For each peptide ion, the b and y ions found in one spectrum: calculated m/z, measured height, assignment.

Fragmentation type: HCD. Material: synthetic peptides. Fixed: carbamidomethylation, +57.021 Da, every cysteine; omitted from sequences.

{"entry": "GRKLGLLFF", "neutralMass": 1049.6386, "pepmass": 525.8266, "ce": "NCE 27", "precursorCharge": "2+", "mzs": [443.287,738.498,313.155,625.414,369.753,166.086,885.567,455.309,512.330,342.225,426.239,313.211,837.523,214.130], "intensities": [100,81,69,30,29,20,16,6,4,3,3,2,2,1], "ann": ["b8++","b7","y2","b6","b7++","y1","b8","b4","b5","b3","y3","b6++","y7","b2"]}

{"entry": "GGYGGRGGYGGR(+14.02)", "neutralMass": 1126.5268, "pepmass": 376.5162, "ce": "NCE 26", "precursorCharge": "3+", "mzs": [425.718,507.249,397.207,115.050,580.284,303.178,535.760], "intensities": [100,24,8,3,3,2,1], "ann": ["y9++","y10++","y8++","b2","y6","y3","y11++"]}

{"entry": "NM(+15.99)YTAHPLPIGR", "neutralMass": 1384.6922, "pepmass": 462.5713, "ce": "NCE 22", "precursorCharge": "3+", "mzs": [562.814,442.277,481.283,262.086,326.711,652.414,430.759,636.332,395.240,472.718,367.650,734.293,221.642,425.149,555.361], "intensities": [100,45,37,26,21,20,10,10,8,8,7,7,6,3,2], "ann": ["y10++","y4","y9++","b2","y6++","y6","y8++","y11++","y7++","b8++","b6++","b6","y4++","b3","y5"]}

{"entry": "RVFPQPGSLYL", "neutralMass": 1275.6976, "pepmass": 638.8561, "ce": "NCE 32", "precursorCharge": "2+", "mzs": [628.357,982.547,295.165,869.463,649.356,403.245,1145.610,132.102,314.682,782.431,391.719,435.235,256.177,363.208,874.467,491.777,500.298], "intensities": [100,82,39,38,22,19,12,8,8,8,6,6,3,2,2,1,1], "ann": ["b5","b9","y2","b8","y6","b3","b10","y1","b5++","b7","b7++","b8++","b2","b6++","y8","b9++","b4"]}

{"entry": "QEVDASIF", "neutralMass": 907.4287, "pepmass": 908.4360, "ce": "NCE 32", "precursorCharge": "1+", "mzs": [258.108,357.177,472.204,543.241,630.273], "intensities": [100,48,27,27,16], "ann": ["b2","b3","b4","b5","b6"]}

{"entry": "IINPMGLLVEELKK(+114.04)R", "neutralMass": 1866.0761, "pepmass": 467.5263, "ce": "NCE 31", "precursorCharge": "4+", "mzs": [649.893,508.298,564.840,458.764,916.521,438.271,341.218,626.333,787.478,658.436,227.175,1015.589,509.629,621.382,417.257,545.352,715.413,739.417,763.940,394.243], "intensities": [100,67,66,29,27,24,23,17,16,14,12,11,10,10,9,9,8,6,6,5], "ann": ["y10++","y7++","y8++","y6++","y6","b4","b3","b6","y5","y4","b2","y7","y12+++","y9++","y2","y3","y11++","b7","y12++","y5++"]}

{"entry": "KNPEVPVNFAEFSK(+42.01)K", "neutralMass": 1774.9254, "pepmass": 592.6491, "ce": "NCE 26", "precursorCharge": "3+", "mzs": [568.309,680.361,751.398,878.473,551.319,1012.510,764.430,333.184,898.467,513.274,404.250,439.740,604.819,317.218,449.737,1025.542,469.241,548.793,147.113,382.719,243.145,376.203,506.759,613.314,665.362,1111.578,1208.631,276.163,1096.579,1225.621], "intensities": [100,73,71,51,48,35,34,31,30,27,24,14,14,9,7,7,6,6,5,5,4,3,3,3,3,3,3,2,2,1], "ann": ["b5","y5","y6","b8","y4","y8","b7","b6++","y7","b9++","y3","b8++","y10++","y2","y7++","b9","b4","b10++","y1","b7++","b2","y6++","y8++","b11++","b6","y9","y10","y4++","b10","b11"]}

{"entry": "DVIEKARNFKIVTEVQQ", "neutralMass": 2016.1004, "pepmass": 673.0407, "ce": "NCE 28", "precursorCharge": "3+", "mzs": [147.076,871.994,822.459,936.023,707.414,275.135,215.103,657.880,757.938,601.338,328.187,457.229,1073.574,585.324,812.462,845.468,374.203,656.361,902.010,1201.669,716.899,926.505,1314.753,537.291,780.946,1091.609], "intensities": [100,70,61,41,24,19,16,13,11,10,9,5,5,4,4,4,3,3,3,3,2,2,2,1,1,1], "ann": ["y1","b15++","b14++","b16++","b12++","y2","b2","b11++","b13++","b10++","b3","b4","b9","b5","b7","y14++","y3","b6","y15++","b10","y12++","b8","b11","b9++","y13++","y9"]}

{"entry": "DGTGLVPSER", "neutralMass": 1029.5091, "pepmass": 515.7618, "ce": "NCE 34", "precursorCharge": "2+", "mzs": [488.246,587.315,757.420,700.399,175.119,444.209,331.125,173.056,274.103,391.194,858.468,304.162], "intensities": [100,45,36,14,9,6,5,4,4,3,2,1], "ann": ["y4","y5","y7","y6","y1","b5","b4","b2","b3","y3","y8","y2"]}